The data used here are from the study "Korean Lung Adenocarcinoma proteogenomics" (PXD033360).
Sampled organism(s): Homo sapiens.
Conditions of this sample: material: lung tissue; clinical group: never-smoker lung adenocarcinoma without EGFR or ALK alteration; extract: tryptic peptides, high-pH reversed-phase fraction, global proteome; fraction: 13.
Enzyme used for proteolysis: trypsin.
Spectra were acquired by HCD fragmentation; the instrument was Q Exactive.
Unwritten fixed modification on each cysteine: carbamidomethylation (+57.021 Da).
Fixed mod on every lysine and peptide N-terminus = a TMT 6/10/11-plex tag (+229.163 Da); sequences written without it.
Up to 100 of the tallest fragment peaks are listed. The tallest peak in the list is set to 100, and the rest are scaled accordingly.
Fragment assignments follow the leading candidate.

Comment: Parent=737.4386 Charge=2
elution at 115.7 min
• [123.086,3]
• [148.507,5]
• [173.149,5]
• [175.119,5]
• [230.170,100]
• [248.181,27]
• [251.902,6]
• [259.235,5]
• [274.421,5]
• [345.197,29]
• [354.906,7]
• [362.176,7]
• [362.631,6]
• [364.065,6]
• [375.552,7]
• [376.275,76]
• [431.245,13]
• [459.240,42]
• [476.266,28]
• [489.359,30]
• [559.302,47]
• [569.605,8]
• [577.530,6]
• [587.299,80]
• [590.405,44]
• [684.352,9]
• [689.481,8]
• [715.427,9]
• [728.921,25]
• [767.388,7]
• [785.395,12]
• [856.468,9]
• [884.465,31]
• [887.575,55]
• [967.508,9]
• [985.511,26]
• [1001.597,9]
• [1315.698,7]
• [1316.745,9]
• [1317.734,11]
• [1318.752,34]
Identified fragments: 230.17: cleaved tag, 345.20: b1+, 376.28: y1+, 431.25: a2+, 459.24: b2+, 489.36: y2+, 559.30: a3+, 587.30: b3+, 590.41: y3+, 684.35: b4+, 689.48: y4+, 728.92: precursor-NH3++, 767.39: b5-H2O+, 785.40: b5+, 856.47: a6+, 884.47: b6+, 887.58: y6+, 967.51: b7-H2O+, 985.51: b7+
Ranked matches:
1) DNQPTVTIK [99%]
PTMs: only the fixed ones
Molecular formula: C59[13C]8H114N14[15N]2O20
Calculated mass: 1472.8604 Da
Mass error: +1.5 ppm
Share of listed intensity explained: 75%
Bonds covered: 8 of 8
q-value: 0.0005
Residues the ladder does not order: none